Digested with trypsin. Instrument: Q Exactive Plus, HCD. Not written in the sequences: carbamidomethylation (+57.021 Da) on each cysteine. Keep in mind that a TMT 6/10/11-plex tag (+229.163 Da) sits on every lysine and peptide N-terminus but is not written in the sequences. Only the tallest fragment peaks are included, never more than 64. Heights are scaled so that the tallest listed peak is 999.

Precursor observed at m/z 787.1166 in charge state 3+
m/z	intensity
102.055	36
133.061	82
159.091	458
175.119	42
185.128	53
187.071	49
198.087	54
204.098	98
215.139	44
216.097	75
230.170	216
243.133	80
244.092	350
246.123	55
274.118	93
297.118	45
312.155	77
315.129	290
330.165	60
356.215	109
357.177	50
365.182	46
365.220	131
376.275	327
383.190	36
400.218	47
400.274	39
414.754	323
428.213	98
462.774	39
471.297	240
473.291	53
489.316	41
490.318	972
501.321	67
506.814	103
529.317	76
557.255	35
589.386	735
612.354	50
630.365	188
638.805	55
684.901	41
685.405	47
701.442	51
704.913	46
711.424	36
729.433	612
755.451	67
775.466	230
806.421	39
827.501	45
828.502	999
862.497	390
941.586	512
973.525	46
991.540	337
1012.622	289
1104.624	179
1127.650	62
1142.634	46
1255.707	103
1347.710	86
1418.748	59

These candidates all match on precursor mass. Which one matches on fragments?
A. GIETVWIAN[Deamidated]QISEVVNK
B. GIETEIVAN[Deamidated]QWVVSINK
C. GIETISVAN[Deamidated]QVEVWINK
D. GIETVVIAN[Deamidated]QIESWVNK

D, which is GIETVVIAN[Deamidated]QIESWVNK. Series b and y, matched ions: 7 for A, 5 for B, 5 for C and 18 for D.

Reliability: near certain
Fragment annotation:
102.055 immonium E
159.091 immonium W
185.128 internal IA
187.071 internal AN[Deamidated]
215.139 internal IE-CO
216.097 internal N[Deamidated]Q-CO
230.170 whole tag
243.133 internal IE
244.092 internal N[Deamidated]Q
246.123 internal SW-CO
274.118 internal SW
312.155 internal ETV-H2O
315.129 internal AN[Deamidated]Q
330.165 internal ETV
357.177 internal N[Deamidated]QI
376.275 y1
400.274 b2
428.213 internal IAN[Deamidated]Q
473.291 y2-NH3
490.318 y2
501.321 a3
529.317 b3
589.386 y3
612.354 b4-H2O
630.365 b4
701.442 a5
711.424 b5-H2O
729.433 b5
775.466 y4
828.502 b6
862.497 y5
941.586 b7
973.525 y6-H2O
991.540 y6
1012.622 b8
1104.624 y7
1127.650 b9
1255.707 b10
1347.710 y9
1418.748 y10